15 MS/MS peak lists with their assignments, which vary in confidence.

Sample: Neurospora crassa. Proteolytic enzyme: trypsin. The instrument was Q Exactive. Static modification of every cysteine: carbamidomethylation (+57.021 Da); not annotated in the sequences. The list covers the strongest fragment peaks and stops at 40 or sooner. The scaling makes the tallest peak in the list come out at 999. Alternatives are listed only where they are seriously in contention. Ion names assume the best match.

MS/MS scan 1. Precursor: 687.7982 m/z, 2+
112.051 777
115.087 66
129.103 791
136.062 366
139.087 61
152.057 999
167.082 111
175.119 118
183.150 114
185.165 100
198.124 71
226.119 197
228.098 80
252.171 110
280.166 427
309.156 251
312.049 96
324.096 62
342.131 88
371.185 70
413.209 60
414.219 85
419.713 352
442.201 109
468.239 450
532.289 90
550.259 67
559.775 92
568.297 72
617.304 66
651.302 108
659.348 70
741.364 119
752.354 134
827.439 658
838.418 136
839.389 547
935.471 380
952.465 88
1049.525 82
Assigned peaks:
y1+ +R 175.119
y5+ 550.259
y6+ +T 651.302
y7+ +T 752.354
y8+ +S 839.389
y9+ +I 952.465
y10+ +P 1049.525
y11-H3PO4++ 559.775
b3-H3PO4+ 228.098
Peptide: SAS(ph)PISTTSSSNR [80%] / S(ph)ASPISTTSSSNR [20%]
The peaks do not settle the modification site.

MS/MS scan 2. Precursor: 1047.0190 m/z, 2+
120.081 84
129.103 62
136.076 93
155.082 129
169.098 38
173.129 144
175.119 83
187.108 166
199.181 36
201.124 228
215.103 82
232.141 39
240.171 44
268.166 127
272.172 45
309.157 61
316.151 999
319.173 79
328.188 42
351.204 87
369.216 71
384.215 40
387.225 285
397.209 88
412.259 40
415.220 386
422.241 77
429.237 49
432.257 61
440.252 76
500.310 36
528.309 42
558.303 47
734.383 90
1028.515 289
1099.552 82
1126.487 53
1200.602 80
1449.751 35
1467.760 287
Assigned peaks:
y1+ +R 175.119
y2+ +G 232.141
y3+ +S 319.173
y4+ +I 432.257
y11+ 1126.487
b2+ +SL 201.124
b3+ +D 316.151
b4+ +V 415.220
b5+ +I 528.309
y6-H3PO4+ 558.303
y11-H3PO4+ 1028.515
y12-H3PO4+ 1099.552
y13-H3PO4+ 1200.602
y16-H3PO4+ 1467.760
y16-H3PO4++ 734.383
b4-H2O+ 397.209
a2+ 173.129
a4+ 387.225
a5+ 500.310
internal-PG 155.082
internal-AP 169.098
internal-DV-CO 187.108
internal-DV 215.103
internal-IPG 268.166
internal-LDV 328.188
internal-PGLT 369.216
internal-PGLTA 440.252
Peptide: SLDVIPGLTAPNSTAGS(ph)ISGR [90%] / SLDVIPGLTAPNST(ph)AGSISGR [5%] / SLDVIPGLTAPNS(ph)TAGSISGR [5%]
The peaks do not settle the modification site.

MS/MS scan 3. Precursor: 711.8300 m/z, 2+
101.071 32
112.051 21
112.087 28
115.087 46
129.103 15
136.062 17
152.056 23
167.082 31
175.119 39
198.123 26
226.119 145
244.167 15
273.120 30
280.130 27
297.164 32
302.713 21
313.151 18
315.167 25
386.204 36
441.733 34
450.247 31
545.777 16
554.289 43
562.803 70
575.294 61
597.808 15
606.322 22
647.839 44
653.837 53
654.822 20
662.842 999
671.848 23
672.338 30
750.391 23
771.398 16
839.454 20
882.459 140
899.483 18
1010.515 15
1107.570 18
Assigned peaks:
y1+ +R 175.119
b7+ 750.391
y5-H3PO4+ 575.294
y8-H3PO4+ 899.483
y8-H3PO4++ 450.247
y10-H3PO4++ 562.803
y11-H3PO4++ 606.322
b3-H2O+ 280.130
prec-H3PO4++ 662.842
internal-PQ-CO 198.123
internal-PQ 226.119
internal-SPQ 313.151
imm(Q) 101.071
imm(R-NH3) 112.087
Peptide: (ac)-ASPQPARPSFS(ph)R [50%] / (ac)-ASPQPARPS(ph)FSR [40%]
The peaks do not settle the modification site.

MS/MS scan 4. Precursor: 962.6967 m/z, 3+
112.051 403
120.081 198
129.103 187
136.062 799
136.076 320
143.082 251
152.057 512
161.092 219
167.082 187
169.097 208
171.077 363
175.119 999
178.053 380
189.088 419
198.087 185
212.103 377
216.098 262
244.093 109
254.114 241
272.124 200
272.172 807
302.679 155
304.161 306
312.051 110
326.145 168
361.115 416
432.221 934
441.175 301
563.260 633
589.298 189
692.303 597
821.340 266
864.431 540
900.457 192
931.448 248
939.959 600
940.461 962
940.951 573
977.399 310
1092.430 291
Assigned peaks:
y1+ +R 175.119
y2+ +E 304.161
y4+ +GA 432.221
y5+ +M 563.260
y6+ +E 692.303
y7+ +E 821.340
b2+ +TS 189.088
y9-H3PO4+ 977.399
y10-H3PO4+ 1092.430
b2-H2O+ 171.077
b3-H2O+ 272.124
a2+ 161.092
internal-NPN 326.145
internal-PNND 441.175
Peptide: TSTNPNNDQLDDLS(ph)TDS(ph)SEEMGAER [35%] / TSTNPNNDQLDDLS(ph)TDSS(ph)EEMGAER [15%] / TSTNPNNDQLDDLST(ph)DS(ph)SEEMGAER [15%] / TSTNPNNDQLDDLST(ph)DSS(ph)EEMGAER [10%]
The peaks do not settle the modification site.

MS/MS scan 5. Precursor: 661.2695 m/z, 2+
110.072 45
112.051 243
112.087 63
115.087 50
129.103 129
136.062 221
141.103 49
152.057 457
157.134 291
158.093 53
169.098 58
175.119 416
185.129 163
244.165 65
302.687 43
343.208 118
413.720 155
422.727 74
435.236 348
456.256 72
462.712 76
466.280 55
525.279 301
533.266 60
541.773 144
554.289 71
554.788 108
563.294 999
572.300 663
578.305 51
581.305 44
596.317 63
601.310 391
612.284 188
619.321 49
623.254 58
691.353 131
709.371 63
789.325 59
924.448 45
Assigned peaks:
y1+ +R 175.119
y3+ +PY 435.236
b2+ +AL 185.129
b4+ +DR 456.256
b5+ +S(ph) 623.254
y1-NH3+ 158.093
y5-H3PO4+ 601.310
y7-H3PO4++ 462.712
b5-H3PO4+ 525.279
b7-H3PO4+ 789.325
a2+ 157.134
prec-H3PO4++ 612.284
imm(R-NH3) 112.087
Peptide: ALDRS(ph)PS(ph)PYR [99%]

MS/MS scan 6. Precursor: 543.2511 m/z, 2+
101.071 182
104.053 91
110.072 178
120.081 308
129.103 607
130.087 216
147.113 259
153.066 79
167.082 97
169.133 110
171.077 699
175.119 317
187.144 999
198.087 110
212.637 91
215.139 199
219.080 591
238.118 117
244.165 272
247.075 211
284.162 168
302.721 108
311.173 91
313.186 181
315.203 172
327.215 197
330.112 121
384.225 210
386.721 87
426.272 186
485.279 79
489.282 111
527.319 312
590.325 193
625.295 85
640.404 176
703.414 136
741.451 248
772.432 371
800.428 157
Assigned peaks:
y1+ +K 147.113
y2+ +P 244.165
y5+ +TIS(ph) 625.295
b2+ +DM 247.075
y1-H2O+ 129.103
y1-NH3+ 130.087
y3-H3PO4+ 313.186
y4-H3PO4+ 426.272
y5-H3PO4+ 527.319
y6-H3PO4+ 640.404
y7-H3PO4+ 741.451
b3-H2O+ 330.112
a2+ 219.080
imm(M) 104.053
Peptide: DMTLTIS(ph)PK [98%]

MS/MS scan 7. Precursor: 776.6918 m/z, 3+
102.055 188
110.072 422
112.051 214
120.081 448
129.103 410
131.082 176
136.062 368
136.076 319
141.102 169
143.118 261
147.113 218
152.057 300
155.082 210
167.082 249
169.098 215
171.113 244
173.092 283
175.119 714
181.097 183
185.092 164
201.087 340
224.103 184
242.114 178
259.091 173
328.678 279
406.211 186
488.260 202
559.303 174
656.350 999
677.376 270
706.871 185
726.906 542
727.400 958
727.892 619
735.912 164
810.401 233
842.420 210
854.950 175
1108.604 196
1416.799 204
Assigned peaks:
y1+ +K 147.113
y3+ +QM 406.211
y9+ 1108.604
y15++ 854.950
b2+ +VA 171.113
y1-H2O+ 129.103
a2+ 143.118
imm(H) 110.072
Peptide: VATT(ph)S(ph)PPPHATPVLQHQQMK [45%] / VAT(ph)TS(ph)PPPHATPVLQHQQMK [25%] / VATTS(ph)PPPHAT(ph)PVLQHQQMK [10%]
The peaks do not settle the modification site.

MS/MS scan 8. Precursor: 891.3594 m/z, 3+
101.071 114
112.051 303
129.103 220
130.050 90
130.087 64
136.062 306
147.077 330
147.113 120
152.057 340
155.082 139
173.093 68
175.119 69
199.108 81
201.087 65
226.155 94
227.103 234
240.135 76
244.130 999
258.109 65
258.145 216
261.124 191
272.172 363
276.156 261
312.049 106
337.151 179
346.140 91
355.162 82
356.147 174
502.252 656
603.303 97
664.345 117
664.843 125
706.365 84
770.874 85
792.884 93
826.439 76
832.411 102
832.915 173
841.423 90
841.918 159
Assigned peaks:
y1+ +Q 147.077
y2+ +P 244.130
b2+ +AT 173.093
y1-NH3+ 130.050
y2-NH3+ 227.103
y3-NH3+ 355.162
b2-H2O+ 155.082
imm(Q) 101.071
Peptide: ATQEDVEMANNDTDQET(ph)KAEQPQ [40%] / ATQEDVEMANNDT(ph)DQETKAEQPQ [15%]
The peaks do not settle the modification site.

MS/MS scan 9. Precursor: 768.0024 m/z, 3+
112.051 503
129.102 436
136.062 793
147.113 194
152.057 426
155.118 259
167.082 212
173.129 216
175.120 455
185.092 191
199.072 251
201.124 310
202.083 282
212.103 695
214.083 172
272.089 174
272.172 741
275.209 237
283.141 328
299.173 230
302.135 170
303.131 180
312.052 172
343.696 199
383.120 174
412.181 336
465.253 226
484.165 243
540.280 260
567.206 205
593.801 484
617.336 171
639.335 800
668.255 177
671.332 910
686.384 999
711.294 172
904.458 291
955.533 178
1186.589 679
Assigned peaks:
y1+ +K 147.113
y2+ +K 275.209
y6+ 686.384
y6++ 343.696
y8+ +SM 904.458
y11+ +PNA 1186.589
y11++ 593.801
y1-H2O+ 129.102
b2-H3PO4+ 199.072
internal-PNA 283.141
internal-TSN 303.131
internal-PAQD 412.181
internal-PAQDK 540.280
Peptide: (ac)-S(ph)SSDTTTSNIPNASMPAQDKK [20%] / (ac)-SS(ph)SDTTTSNIPNASMPAQDKK [15%] / (ac)-SSSDTTTS(ph)NIPNASMPAQDKK [10%] / (ac)-SSSDTT(ph)TSNIPNASMPAQDKK [10%]
The peaks do not settle the modification site.

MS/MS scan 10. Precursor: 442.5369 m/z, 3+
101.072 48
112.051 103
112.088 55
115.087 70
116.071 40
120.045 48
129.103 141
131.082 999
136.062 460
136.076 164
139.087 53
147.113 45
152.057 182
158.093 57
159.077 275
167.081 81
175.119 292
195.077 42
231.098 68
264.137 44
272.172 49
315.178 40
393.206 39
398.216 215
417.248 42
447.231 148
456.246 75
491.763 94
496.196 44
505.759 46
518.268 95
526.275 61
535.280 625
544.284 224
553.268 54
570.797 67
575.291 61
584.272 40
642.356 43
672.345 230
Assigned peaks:
y1+ +R 175.119
y4+ +GSQ 447.231
y5+ +A 518.268
y6+ +G 575.291
y7+ +P 672.345
y11++ 584.272
b2+ +SA 159.077
y1-NH3+ 158.093
y9-H3PO4++ 456.246
y10-H3PO4++ 491.763
y11-H3PO4++ 535.280
y12-H3PO4++ 570.797
a2+ 131.082
internal-SAR 315.178
internal-SART(ph) 496.196
imm(Q) 101.072
imm(R-NH3) 112.088
Peptide: SASART(ph)PGAGSQR [98%]

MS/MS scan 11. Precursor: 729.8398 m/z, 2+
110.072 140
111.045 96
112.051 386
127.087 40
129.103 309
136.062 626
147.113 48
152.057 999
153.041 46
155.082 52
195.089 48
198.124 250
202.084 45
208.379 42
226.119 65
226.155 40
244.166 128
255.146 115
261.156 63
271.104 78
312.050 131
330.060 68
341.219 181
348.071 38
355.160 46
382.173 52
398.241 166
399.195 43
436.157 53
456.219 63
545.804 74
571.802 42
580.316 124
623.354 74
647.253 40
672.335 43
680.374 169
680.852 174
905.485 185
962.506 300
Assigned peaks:
y1+ +K 147.113
y2+ +P 244.166
y3+ +P 341.219
y4+ +G 398.241
y6+ +PQ 623.354
y7+ +G 680.374
y9+ +PQ 905.485
y10+ +G 962.506
y11++ +K 545.804
b2+ +SN 202.084
y1-H2O+ 129.103
y2-H2O+ 226.155
y12-H3PO4++ 580.316
b3-H3PO4+ 271.104
b4-H3PO4+ 399.195
b5-H3PO4+ 456.219
prec-H3PO4++ 680.852
Peptide: SNS(ph)KGPQGPQGPPK [98%]

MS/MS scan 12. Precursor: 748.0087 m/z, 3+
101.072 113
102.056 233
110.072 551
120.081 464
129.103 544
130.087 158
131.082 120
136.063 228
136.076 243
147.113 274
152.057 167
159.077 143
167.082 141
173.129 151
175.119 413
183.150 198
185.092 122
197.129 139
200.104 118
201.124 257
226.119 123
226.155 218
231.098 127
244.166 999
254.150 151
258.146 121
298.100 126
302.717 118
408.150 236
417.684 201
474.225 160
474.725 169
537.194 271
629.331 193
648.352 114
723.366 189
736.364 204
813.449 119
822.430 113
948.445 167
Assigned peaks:
y1+ +K 147.113
y2+ +P 244.166
y6+ 629.331
y8+ +AL 813.449
y18++ 948.445
b2+ +SA 159.077
y1-H2O+ 129.103
y1-NH3+ 130.087
y2-H2O+ 226.155
a2+ 131.082
imm(Q) 101.072
imm(E) 102.056
Peptide: SASTESSAEVGLT(ph)EALAQADPK [40%] / SASTES(ph)SAEVGLTEALAQADPK [15%] / SAS(ph)TESSAEVGLTEALAQADPK [10%] / SASTESS(ph)AEVGLTEALAQADPK [10%]
The peaks do not settle the modification site.

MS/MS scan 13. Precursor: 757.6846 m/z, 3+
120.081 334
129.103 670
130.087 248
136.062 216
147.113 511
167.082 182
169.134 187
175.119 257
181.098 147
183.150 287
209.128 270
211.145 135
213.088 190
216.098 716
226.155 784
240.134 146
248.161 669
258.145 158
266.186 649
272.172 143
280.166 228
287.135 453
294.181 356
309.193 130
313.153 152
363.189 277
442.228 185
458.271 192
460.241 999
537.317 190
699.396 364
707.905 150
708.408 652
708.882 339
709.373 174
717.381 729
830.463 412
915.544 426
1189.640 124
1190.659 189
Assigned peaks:
y1+ +K 147.113
y2+ +T 248.161
y3+ +D 363.189
y4+ +P 460.241
y7+ +GSL 717.381
y8+ +L 830.463
b2+ +TN 216.098
b3+ +A 287.135
y1-H2O+ 129.103
y1-NH3+ 130.087
y4-H2O+ 442.228
internal-SVA-H2O 240.134
internal-SVA 258.145
Peptide: TNAANS(ph)PSVAAS(ph)PLLGSLPDTK [60%] / TNAANSPS(ph)VAAS(ph)PLLGSLPDTK [20%] / TNAANS(ph)PS(ph)VAASPLLGSLPDTK [5%]
The peaks do not settle the modification site.

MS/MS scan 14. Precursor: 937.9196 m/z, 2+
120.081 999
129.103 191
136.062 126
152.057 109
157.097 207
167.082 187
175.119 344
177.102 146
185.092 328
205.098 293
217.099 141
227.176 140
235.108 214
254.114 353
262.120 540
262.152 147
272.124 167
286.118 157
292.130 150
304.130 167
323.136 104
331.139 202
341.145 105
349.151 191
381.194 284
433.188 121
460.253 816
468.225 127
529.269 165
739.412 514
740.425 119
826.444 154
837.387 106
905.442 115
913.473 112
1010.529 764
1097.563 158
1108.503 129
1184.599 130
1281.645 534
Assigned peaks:
y1+ +R 175.119
y2+ +S 262.152
y4+ +PT 460.253
y7+ +PLS(ph) 837.387
y10+ +PSS 1108.503
b2+ +FG 205.098
b3+ +G 262.120
y5-H3PO4+ 529.269
y7-H3PO4+ 739.412
y8-H3PO4+ 826.444
y9-H3PO4+ 913.473
y10-H3PO4+ 1010.529
y11-H3PO4+ 1097.563
y12-H3PO4+ 1184.599
y13-H3PO4+ 1281.645
a2+ 177.102
internal-SP-CO 157.097
internal-SP-H2O 167.082
internal-SP 185.092
internal-FS-H2O 217.099
internal-FS 235.108
internal-SPS-H2O 254.114
internal-SPS 272.124
internal-GFS 292.130
internal-GGFS 349.151
imm(F) 120.081
Peptide: FGGFSPSSPSSPLS(ph)PTSR [98%]

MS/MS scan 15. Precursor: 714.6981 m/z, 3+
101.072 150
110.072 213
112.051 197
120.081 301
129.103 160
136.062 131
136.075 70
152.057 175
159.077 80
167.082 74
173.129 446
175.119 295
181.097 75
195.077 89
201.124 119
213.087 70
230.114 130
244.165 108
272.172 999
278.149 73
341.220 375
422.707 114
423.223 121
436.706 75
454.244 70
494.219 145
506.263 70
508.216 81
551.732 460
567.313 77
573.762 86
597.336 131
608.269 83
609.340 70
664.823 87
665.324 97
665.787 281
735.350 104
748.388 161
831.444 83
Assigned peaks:
y2+ +PK 244.165
y3+ +P 341.220
y5+ +PE 567.313
y12++ 665.324
b2+ +TV 201.124
y1-H2O+ 129.103
a2+ 173.129
imm(Q) 101.072
Peptide: TVQEVQKGT(ph)PTINVPEPPK [75%] / TVQEVQKGTPT(ph)INVPEPPK [10%]
The peaks do not settle the modification site.